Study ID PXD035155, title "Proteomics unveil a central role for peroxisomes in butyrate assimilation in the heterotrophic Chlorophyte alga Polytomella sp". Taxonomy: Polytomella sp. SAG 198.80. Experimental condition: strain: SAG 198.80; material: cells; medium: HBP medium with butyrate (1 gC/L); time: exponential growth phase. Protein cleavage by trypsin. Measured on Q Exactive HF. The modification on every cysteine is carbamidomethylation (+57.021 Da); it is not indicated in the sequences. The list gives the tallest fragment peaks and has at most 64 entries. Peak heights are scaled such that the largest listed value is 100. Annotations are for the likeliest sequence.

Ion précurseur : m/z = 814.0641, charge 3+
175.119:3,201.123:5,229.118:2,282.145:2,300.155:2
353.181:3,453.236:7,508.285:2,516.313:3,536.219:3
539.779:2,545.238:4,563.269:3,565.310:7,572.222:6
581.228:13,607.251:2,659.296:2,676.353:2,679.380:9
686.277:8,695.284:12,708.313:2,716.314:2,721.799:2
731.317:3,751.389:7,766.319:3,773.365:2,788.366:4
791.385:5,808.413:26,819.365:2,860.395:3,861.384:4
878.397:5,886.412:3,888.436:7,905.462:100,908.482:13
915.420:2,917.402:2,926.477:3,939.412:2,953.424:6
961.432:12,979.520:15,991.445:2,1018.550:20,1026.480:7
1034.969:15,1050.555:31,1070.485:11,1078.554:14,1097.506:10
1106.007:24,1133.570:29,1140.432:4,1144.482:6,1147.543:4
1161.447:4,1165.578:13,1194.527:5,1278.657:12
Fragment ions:
905.46: y(8)
1133.57: y(10)
808.41: y(7)
1018.55: y(9)
751.39: y(6)
565.31: y(5)
888.44: y(8)-NH3
453.24: y(8)^2
1194.53: b(11)
791.39: b(7)
878.40: b(8)
201.12: internal LD-CO
860.40: b(8)-H2O
175.12: y(1)
536.22: internal CFLD
563.27: b(5)
991.45: b(9)-H2O
676.35: b(6)
229.12: internal LD
508.29: y(4)
773.37: b(7)-H2O
Peptide: LAACFLDSMANLDLPGWGYGIR [99%]
Calculated mass: 2439.1715 Da; Precursor mass error: -0.4 ppm; Matched intensity: 45%; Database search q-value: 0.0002; Source protein: Alpha-1,4 glucan phosphorylase (PPAR00522_LOCUS10682, A0A7S0V133); Protein positions: 173-194; Order not shown by the fragments: L1-F5, M9-N11, Y19-I21